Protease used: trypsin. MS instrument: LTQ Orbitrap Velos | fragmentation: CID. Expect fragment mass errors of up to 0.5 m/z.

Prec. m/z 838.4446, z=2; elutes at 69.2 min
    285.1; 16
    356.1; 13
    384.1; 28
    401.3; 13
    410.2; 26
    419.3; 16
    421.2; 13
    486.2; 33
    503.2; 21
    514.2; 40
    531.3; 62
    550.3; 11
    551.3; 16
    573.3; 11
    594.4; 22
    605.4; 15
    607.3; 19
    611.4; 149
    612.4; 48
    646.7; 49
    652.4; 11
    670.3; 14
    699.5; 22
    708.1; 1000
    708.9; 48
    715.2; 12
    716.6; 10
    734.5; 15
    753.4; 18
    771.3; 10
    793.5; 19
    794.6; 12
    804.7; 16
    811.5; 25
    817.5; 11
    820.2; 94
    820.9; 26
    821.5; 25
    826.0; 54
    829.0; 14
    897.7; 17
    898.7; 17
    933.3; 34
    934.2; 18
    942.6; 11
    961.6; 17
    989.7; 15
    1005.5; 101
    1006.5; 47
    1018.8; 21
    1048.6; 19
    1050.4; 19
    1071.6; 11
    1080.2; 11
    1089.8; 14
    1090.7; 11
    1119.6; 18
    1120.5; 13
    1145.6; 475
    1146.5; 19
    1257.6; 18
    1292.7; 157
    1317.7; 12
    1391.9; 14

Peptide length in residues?
Residue count: 15.

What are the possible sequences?
1) GINVFPSQVESVLMR (confident, 99%)

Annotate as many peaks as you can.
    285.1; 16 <?>
    356.1; 13 <?>
    384.1; 28 <b4>
    401.3; 13 <?>
    410.2; 26 <?>
    419.3; 16 <?>
    421.2; 13 <?>
    486.2; 33 <?>
    503.2; 21 <a5>
    514.2; 40 <b5-NH3>
    531.3; 62 <b5>
    550.3; 11 <?>
    551.3; 16 <?>
    573.3; 11 <?>
    594.4; 22 <?>
    605.4; 15 <?>
    607.3; 19 <?>
    611.4; 149 <b6-NH3>
    612.4; 48 <b6-NH3 iso1>
    646.7; 49 <y11++>
    652.4; 11 <?>
    670.3; 14 <?>
    699.5; 22 <?>
    708.1; 1000 <?>
    708.9; 48 <?>
    715.2; 12 <?>
    716.6; 10 <?>
    734.5; 15 <?>
    753.4; 18 <?>
    771.3; 10 <?>
    793.5; 19 <?>
    794.6; 12 <?>
    804.7; 16 <?>
    811.5; 25 <?>
    817.5; 11 <?>
    820.2; 94 <?>
    820.9; 26 <?>
    821.5; 25 <?>
    826.0; 54 <?>
    829.0; 14 <?>
    897.7; 17 <?>
    898.7; 17 <?>
    933.3; 34 <?>
    934.2; 18 <?>
    942.6; 11 <?>
    961.6; 17 <?>
    989.7; 15 <?>
    1005.5; 101 <?>
    1006.5; 47 <?>
    1018.8; 21 <?>
    1048.6; 19 <?>
    1050.4; 19 <?>
    1071.6; 11 <?>
    1080.2; 11 <?>
    1089.8; 14 <?>
    1090.7; 11 <?>
    1119.6; 18 <?>
    1120.5; 13 <?>
    1145.6; 475 <y10>
    1146.5; 19 <y10 iso1>
    1257.6; 18 <?>
    1292.7; 157 <y11>
    1317.7; 12 <?>
    1391.9; 14 <?>

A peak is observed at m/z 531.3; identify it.
At m/z 531.3: b5, corresponding to the first 5 residues (GINVF), charge 1+.

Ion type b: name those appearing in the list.
b4 and b5.

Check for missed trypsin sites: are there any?
No, none.